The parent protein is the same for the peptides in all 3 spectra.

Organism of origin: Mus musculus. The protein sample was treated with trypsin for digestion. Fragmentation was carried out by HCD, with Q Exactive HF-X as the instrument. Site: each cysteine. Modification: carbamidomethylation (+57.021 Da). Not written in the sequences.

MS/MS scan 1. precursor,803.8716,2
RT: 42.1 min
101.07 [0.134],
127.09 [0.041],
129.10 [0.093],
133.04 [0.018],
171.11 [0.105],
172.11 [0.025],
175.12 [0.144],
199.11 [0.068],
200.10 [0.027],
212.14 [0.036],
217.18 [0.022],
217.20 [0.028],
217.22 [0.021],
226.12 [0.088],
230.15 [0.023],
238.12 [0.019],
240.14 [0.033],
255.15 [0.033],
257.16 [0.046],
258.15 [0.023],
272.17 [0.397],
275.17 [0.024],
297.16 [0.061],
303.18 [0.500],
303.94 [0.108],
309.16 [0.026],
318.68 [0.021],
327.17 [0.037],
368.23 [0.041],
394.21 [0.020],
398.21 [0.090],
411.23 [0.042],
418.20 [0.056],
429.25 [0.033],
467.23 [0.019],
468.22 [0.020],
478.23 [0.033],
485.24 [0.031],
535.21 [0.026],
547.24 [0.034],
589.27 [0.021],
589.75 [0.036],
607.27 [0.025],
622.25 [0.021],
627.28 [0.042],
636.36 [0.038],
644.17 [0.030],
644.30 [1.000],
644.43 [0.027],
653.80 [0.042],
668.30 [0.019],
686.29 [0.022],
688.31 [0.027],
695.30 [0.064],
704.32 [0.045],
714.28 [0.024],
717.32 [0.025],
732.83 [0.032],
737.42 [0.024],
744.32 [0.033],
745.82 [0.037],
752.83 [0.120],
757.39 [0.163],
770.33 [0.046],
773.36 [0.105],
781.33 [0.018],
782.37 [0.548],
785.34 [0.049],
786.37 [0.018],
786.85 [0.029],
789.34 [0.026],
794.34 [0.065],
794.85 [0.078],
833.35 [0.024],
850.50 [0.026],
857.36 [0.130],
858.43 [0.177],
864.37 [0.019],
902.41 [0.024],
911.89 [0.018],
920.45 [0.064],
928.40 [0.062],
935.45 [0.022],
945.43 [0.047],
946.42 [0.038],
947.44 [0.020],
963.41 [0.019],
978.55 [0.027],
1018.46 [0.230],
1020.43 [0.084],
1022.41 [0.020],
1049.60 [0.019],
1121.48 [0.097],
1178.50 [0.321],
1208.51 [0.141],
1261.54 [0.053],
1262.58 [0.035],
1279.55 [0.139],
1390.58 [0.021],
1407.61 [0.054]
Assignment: (+43.01)-VGTKCCTLPEDQR (fairly confident)
Matched peaks: {"y5": 644.30, "y2": 303.18, "y9": 1178.50, "y8": 1018.46, "y7": 858.43, "y6": 757.39, "y1": 175.12, "imm(Q)": 101.07, "y3": 418.20, "b8-H2O": 945.43, "y11++": 704.32, "b4-H2O": 411.23, "y10++": 653.80, "y5-NH3": 627.28, "b8-NH3": 946.42, "y9++": 589.75, "int TK-H2O": 212.14, "y4": 547.24, "b4": 429.25, "y12++": 732.83, "b2": 200.10, "int CCTL": 535.21, "a2": 172.11, "int TK": 230.15, "b5": 589.27, "imm(C(cam))": 133.04}

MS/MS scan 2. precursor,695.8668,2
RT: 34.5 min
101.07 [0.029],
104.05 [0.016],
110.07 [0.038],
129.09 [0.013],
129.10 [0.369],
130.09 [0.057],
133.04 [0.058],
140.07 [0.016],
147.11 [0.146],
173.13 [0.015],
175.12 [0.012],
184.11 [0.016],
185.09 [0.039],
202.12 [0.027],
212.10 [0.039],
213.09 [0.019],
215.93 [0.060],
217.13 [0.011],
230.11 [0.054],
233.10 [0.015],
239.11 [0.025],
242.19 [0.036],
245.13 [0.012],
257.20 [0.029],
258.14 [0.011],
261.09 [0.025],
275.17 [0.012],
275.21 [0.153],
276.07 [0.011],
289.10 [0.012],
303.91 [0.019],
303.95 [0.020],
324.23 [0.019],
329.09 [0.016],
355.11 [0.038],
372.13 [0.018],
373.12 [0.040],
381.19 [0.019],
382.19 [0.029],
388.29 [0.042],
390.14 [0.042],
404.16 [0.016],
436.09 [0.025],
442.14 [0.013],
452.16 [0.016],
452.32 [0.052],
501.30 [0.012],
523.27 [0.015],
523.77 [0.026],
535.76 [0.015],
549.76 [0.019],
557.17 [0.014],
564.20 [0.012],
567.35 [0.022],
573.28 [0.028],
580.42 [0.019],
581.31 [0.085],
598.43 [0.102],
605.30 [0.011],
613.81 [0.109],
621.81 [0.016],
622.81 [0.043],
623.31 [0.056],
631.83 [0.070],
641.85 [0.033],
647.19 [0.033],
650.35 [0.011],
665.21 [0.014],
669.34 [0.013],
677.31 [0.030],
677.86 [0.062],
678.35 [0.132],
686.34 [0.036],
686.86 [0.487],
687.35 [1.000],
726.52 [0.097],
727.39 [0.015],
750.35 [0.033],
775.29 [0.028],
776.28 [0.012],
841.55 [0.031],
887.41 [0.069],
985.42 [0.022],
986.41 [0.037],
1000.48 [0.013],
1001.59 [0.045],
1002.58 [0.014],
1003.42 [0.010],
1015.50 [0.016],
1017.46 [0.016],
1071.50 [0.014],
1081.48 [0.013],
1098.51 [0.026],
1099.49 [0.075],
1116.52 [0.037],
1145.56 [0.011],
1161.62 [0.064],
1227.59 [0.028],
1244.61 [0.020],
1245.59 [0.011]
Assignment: QTCCDKPLLKK (confident)
Matched peaks: {"precursor-NH3++": 687.35, "precursor-H2O++": 686.86, "y1-H2O": 129.10, "y2": 275.21, "y1": 147.11, "b10-H2O++": 613.81, "y5": 598.43, "y6": 726.52, "y9++": 581.31, "b9-NH3": 1099.49, "y10++": 631.83, "y9": 1161.62, "imm(C(cam))": 133.04, "y1-NH3": 130.09, "y10-NH3++": 623.31, "b2": 230.11, "int KPLL": 452.32, "y8": 1001.59, "b10++": 622.81, "b3": 390.14, "y3": 388.29, "b3-NH3": 373.12, "b2-H2O": 212.10, "b8-NH3": 986.41, "b9": 1116.52, "int LK": 242.19, "b5-H2O": 647.19, "y7": 841.55, "y2-H2O": 257.20, "a1": 101.07, "b10-NH3": 1227.59, "b6-H2O": 775.29, "a2": 202.12, "b9-H2O": 1098.51, "int CCD": 436.09, "b8-H2O": 985.42, "b10": 1244.61, "int PLL": 324.23, "b2-NH3": 213.09, "b9-H2O++": 549.76, "b3-H2O": 372.13, "int CDK": 404.16, "b5": 665.21, "y8++": 501.30, "b6-NH3": 776.28, "int CD": 276.07, "b8": 1003.42}

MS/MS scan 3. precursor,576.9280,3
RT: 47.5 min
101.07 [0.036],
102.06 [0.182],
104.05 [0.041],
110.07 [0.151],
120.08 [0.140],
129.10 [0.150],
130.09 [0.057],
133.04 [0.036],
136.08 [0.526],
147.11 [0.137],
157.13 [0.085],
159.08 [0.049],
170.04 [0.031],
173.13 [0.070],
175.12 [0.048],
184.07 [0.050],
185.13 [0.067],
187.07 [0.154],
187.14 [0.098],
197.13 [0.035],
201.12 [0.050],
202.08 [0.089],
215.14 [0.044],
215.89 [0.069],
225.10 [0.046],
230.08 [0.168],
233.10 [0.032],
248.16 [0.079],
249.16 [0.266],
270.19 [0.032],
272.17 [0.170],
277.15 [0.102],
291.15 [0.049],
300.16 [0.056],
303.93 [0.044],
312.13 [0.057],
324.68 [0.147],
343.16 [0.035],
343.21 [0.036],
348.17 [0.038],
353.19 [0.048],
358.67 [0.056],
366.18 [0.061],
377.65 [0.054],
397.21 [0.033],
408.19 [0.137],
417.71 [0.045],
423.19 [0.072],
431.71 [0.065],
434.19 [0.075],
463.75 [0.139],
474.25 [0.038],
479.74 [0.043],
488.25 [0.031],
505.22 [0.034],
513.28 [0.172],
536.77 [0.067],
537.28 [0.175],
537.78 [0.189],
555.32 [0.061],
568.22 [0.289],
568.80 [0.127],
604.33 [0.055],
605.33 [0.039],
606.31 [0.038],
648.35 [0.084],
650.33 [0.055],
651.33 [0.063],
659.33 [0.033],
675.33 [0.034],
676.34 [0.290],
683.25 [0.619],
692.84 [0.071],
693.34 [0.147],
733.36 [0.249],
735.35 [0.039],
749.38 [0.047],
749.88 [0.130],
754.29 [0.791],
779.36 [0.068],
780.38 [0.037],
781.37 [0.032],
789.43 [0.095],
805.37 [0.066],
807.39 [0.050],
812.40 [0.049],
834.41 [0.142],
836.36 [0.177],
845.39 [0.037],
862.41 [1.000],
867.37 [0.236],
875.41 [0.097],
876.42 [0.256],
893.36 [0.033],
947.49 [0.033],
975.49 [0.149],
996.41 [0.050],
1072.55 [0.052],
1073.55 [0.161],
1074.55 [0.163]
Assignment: LRENYGELADCCTK (confident)
Matched peaks: {"b7": 862.41, "y6": 754.29, "y5": 683.25, "imm(Y)": 136.08, "b5": 676.34, "y4": 568.22, "b6": 733.36, "y7": 867.37, "imm(E)": 102.06, "b4": 513.28, "int GE": 187.07, "y1-H2O": 129.10, "b8": 975.49, "a7": 834.41, "y3": 408.19, "y1": 147.11, "int LA-CO": 157.13, "a5": 648.35, "y2": 248.16, "y7++": 434.19, "b7-NH3++": 423.19, "int LA": 185.13, "b7++": 431.71, "y1-NH3": 130.09, "int GEL": 300.16, "b6-NH3++": 358.67, "y6++": 377.65, "y8": 996.41, "int GE-CO": 159.08, "b8-NH3++": 479.74, "imm(C(cam))": 133.04, "a8": 947.49, "b2": 270.19, "b8++": 488.25}

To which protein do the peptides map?
Albumin (Alb, P07724).

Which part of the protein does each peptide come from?
LRENYGELADCCTK (104-117), QTCCDKPLLKK (300-310), VGTKCCTLPEDQR (457-469).

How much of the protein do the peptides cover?
Covered residues: 38/608 (6%).